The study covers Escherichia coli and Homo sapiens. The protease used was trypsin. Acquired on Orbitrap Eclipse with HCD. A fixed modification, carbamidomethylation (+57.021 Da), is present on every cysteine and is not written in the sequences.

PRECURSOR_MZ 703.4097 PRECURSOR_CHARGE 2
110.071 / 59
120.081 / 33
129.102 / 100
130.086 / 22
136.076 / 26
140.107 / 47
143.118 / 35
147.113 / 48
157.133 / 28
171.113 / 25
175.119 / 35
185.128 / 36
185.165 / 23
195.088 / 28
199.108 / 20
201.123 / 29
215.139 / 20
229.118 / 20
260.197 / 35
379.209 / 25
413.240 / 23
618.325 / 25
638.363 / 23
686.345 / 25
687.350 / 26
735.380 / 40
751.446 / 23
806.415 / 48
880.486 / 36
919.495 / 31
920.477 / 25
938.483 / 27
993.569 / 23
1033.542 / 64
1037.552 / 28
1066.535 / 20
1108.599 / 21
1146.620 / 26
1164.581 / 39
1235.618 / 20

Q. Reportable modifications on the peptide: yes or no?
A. Yes. To report: propionylation on K3.

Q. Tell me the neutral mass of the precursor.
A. By the relation M = (m/z − 1.00728) × 2, M is 1404.805 Da.

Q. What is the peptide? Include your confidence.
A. HGK(prop)LQDAINILK
Match probability: 0.90
Other candidates: -

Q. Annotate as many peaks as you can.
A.
  110.07 immonium H
  129.10 y(1)-H2O
  130.09 y(1)-NH3
  147.11 y(1)
  195.09 b(2)
  260.20 y(2)
  379.21 b(3)
  735.38 b(6)
  806.42 b(7)
  919.50 b(8)
  1033.54 b(9)
  1146.62 b(10)

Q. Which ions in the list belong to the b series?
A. b2, b3, b6, b7, b8, b9 and b10.

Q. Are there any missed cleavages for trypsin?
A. None present.